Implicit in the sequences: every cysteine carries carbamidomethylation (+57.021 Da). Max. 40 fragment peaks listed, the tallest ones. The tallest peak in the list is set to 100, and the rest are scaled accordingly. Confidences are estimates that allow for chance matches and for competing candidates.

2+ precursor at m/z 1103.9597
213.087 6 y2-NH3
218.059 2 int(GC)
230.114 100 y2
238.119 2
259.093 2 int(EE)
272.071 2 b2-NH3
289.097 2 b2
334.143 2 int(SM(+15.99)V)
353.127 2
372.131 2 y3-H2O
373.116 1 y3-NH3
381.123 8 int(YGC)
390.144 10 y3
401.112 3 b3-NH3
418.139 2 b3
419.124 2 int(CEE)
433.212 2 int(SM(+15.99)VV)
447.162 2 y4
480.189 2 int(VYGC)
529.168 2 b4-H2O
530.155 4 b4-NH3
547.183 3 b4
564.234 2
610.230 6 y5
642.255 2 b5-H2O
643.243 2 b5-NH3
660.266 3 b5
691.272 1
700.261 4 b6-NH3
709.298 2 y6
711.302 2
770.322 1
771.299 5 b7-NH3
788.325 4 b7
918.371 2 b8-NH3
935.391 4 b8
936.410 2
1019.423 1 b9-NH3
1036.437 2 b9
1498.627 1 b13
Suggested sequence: QCEELGAFTESM(+15.99)VVYGCPN (0.99)
Calculated mass: 2205.9017 Da; Error: +1.4 ppm; Backbone bonds with an ion: 12 of 18; Protein match: Complement C3 (C3, P01027); Observed mass: 2205.905 Da

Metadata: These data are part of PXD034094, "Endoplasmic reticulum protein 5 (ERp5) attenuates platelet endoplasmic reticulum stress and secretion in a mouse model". The sample derives from Mus musculus. Proteins were digested with trypsin. Mass spectrometer Q Exactive HF, fragmentation HCD.